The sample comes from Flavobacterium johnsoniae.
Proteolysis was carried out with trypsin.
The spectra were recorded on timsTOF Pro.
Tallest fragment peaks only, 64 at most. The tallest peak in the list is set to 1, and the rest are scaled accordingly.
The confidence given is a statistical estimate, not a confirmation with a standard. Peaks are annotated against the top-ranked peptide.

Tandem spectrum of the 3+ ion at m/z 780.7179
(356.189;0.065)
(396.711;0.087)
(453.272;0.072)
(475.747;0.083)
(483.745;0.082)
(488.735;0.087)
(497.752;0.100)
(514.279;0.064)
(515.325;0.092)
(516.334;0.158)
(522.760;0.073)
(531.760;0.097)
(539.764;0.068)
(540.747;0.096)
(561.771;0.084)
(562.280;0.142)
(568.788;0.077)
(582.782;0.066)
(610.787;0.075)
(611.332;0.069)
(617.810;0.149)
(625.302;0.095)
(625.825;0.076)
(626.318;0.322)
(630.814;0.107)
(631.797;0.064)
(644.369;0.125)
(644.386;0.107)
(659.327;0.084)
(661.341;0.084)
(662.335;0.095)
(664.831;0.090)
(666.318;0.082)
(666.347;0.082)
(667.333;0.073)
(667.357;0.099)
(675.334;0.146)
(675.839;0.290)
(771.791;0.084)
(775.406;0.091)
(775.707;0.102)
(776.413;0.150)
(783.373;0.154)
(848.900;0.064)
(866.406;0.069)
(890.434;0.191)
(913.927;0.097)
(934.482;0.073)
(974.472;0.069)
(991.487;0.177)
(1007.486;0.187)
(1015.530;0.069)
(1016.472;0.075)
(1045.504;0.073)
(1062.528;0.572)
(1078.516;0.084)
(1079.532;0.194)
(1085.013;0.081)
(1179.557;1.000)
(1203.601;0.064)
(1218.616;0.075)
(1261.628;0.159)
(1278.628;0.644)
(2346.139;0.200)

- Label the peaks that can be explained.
  515.325	y4
644.369	y5
775.406	y6
890.434	y7
991.487	y8
1062.528	y9
531.760	y9^2+
1218.616	y11
625.302	b5
866.406	b8
497.752	b10^2+
561.771	b11^2+
1179.557	b12
1278.628	b13
675.334	b14^2+
783.373	b16^2+
848.900	b17^2+
974.472	y8-17
1045.504	y9-17
522.760	y9-18^2+
664.831	y12-18^2+
913.927	y18-17^2+
488.735	b10-18^2+
630.814	b13-18^2+
666.318	b14-18^2+

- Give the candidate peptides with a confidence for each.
    VM(ox)IHQPSGGAQGVATDMEINLR [99%]